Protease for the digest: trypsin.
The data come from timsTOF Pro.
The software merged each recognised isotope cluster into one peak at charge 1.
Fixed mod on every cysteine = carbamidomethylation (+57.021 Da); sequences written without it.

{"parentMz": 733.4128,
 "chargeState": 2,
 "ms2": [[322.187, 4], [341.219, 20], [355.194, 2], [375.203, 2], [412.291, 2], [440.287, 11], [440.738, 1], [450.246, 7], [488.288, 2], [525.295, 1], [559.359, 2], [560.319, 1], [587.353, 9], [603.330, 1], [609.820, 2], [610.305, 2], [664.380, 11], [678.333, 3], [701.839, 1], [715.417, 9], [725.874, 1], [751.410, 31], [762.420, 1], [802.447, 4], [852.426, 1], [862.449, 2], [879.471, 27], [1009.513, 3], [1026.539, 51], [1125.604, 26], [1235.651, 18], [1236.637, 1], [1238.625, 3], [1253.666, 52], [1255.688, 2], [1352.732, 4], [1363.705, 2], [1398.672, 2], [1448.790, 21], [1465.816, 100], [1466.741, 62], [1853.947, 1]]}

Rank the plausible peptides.
LVQVFQSK[+86.0368]QFR
Match probability: 0.90
Other possibilities: n/a

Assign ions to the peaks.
[(322.187, "y2"), (341.219, "b3"), (375.203, "internal-QVF"), (412.291, "a4"), (440.287, "b4"), (450.246, "y3"), (559.359, "a5"), (587.353, "b5"), (664.380, "y4"), (715.417, "b6"), (751.410, "y5"), (802.447, "b7"), (862.449, "y6-NH3"), (879.471, "y6"), (1009.513, "y7-NH3"), (1026.539, "y7"), (1125.604, "y8"), (1235.651, "y9-H2O"), (1236.637, "y9-NH3"), (1253.666, "y9"), (1352.732, "y10"), (1465.816, "parent")]